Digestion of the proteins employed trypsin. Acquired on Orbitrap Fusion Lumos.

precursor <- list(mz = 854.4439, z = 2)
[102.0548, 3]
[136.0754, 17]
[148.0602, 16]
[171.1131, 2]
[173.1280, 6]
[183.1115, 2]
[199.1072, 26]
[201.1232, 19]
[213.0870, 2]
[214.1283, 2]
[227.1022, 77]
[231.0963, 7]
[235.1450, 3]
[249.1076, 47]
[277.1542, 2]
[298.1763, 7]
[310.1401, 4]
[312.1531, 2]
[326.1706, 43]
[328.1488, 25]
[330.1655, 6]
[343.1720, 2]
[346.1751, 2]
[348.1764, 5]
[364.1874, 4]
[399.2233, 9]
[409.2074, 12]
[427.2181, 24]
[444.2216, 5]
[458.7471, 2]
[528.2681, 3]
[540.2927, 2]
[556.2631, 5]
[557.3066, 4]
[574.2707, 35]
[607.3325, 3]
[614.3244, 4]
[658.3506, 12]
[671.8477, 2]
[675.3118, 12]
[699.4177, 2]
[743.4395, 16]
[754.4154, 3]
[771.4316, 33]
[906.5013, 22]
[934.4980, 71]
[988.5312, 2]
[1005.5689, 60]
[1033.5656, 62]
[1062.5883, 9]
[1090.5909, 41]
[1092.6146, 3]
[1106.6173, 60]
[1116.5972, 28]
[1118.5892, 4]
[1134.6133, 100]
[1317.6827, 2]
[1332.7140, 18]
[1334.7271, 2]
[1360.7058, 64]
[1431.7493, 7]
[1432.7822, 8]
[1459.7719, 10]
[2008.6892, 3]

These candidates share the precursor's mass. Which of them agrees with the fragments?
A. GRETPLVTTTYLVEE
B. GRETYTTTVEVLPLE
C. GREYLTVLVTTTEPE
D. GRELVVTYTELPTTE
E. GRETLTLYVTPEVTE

Candidate E, GRETLTLYVTPEVTE. The matched b and y ions number 5 for A, 4 for B, 5 for C, 5 for D and 16 for E.

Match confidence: 99%
Explained peaks: {"y1": 148.0602, "y2": 249.1076, "y3": 348.1764, "y5": 574.2707, "y6": 675.3118, "b2": 214.1283, "b3": 343.1720, "b4": 444.2216, "b5": 557.3066, "b6": 658.3506, "b7": 771.4316, "b8": 934.4980, "b9": 1033.5656, "b10": 1134.6133, "b12": 1360.7058, "b13": 1459.7719, "y2-18": 231.0963, "y3-18": 330.1655, "y5-18": 556.2631, "b7-17": 754.4154, "b8-18^2+": 458.7471, "b10-18": 1116.5972, "b11-18^2+": 607.3325, "b12-18^2+": 671.8477, "a7": 743.4395, "a8": 906.5013, "a9": 1005.5689, "a10": 1106.6173, "a12": 1332.7140, "internal-TP-28": 171.1131, "internal-VT-28": 173.1280, "internal-VT-18": 183.1115, "internal-TP": 199.1072, "internal-VT": 201.1232, "internal-PE": 227.1022, "internal-LY": 277.1542, "internal-VTP": 298.1763, "internal-TPE-18": 310.1401, "internal-PEV": 326.1706, "internal-TPE": 328.1488, "internal-YVT-18": 346.1751, "internal-YVT": 364.1874, "internal-VTPE": 427.2181, "imm E": 102.0548, "imm Y": 136.0754}